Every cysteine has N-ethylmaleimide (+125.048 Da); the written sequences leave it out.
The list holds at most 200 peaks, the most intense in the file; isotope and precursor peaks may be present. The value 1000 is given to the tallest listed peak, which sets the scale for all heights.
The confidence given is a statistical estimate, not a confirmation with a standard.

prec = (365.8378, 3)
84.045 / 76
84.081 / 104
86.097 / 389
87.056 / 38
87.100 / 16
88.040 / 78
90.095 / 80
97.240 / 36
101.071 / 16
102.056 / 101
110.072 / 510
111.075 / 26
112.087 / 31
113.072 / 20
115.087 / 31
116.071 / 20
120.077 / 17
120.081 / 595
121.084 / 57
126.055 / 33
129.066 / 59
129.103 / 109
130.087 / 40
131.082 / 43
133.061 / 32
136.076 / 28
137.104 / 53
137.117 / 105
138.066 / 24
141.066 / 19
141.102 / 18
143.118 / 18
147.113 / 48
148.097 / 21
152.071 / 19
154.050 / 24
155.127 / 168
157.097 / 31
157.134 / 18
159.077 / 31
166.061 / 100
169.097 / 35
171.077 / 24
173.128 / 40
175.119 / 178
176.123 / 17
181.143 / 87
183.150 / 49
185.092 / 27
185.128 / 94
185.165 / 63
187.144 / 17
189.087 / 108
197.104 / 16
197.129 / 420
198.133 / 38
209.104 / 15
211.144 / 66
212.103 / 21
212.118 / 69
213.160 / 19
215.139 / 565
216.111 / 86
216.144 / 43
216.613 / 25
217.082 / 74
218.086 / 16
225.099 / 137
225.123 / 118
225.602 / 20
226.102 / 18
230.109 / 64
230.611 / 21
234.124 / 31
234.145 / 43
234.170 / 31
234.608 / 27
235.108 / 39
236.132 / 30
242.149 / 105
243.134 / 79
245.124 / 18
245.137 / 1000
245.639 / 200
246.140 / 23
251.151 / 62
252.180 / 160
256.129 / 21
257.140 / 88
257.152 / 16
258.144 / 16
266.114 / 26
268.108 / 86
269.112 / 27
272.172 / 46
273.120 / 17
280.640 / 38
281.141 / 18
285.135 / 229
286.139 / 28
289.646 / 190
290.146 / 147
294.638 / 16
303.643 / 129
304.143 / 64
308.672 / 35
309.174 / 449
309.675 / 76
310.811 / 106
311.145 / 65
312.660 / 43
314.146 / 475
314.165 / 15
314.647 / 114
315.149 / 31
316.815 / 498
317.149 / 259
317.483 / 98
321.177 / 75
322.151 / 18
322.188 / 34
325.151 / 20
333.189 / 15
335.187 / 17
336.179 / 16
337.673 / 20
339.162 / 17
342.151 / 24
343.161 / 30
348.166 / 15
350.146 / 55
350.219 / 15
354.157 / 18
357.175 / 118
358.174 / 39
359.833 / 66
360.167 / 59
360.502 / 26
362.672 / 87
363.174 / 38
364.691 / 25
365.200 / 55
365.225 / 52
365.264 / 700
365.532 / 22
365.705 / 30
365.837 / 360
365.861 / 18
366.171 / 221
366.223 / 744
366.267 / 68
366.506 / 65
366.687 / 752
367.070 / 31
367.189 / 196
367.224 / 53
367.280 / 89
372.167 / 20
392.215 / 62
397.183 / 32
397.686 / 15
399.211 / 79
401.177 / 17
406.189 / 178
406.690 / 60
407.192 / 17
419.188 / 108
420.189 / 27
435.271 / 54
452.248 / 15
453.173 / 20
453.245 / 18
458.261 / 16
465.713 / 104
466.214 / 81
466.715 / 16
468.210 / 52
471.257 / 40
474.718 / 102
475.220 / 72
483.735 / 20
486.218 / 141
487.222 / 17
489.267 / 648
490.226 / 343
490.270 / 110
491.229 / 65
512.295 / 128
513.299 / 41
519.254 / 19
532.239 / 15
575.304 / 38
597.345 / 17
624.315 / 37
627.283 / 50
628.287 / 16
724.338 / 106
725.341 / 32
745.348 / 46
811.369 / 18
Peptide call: FHSPHAEDR (prob. 99%)
Calculated mass: 1094.4894 Da
Cleavages seen: 7 of 8
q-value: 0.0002
Precursor neutral mass: 1094.492 Da
Fragment ions:
84.045 → immonium E-H2O
88.040 → immonium D
102.056 → immonium E
110.072 → immonium H
111.075 → immonium H M+1
112.087 → immonium R-NH3
120.081 → immonium F
121.084 → immonium F M+1
175.119 → y1
176.123 → y1 M+1
257.140 → a2
258.144 → a2 M+1
273.120 → y2-NH3
285.135 → b2
286.139 → b2 M+1
294.638 → b5-H2O++
303.643 → b5++
304.143 → internal-HSP-H2O
314.146 → y5++
314.647 → y5++ M+1
315.149 → y5++ M+2
316.815 → y8+++
317.149 → y8+++ M+1
317.483 → y8+++ M+2
322.151 → internal-HSP
339.162 → b6++
354.157 → b3-H2O
359.833 → precursor-H2O+++
360.167 → precursor-H2O+++ M+1
360.502 → precursor-H2O+++ M+2
362.672 → y6++
363.174 → y6++ M+1
365.837 → precursor+++
366.171 → precursor+++ M+1
366.506 → precursor+++ M+2
372.167 → b3
397.183 → y7-H2O++
397.686 → y7-H2O++ M+1
401.177 → y3-H2O
406.189 → y7++
406.690 → y7++ M+1
407.192 → y7++ M+2
419.188 → y3
420.189 → y3 M+1
453.173 → internal-HAED
465.713 → y8-H2O++
466.214 → y8-H2O++ M+1
466.715 → y8-H2O++ M+2
474.718 → y8++
475.220 → y8++ M+1
490.226 → y4
491.229 → y4 M+1
627.283 → y5
628.287 → y5 M+1
724.338 → y6
725.341 → y6 M+1
811.369 → y7

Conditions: The sample material stems from Drosophila melanogaster. Conditions of this sample: strain: S2R+; material: cells; silac mix: Hakai knockdown (heavy) vs lacZ control knockdown (light), forward. Proteolytic enzyme: trypsin. Spectra were recorded on Q Exactive Plus using HCD fragmentation.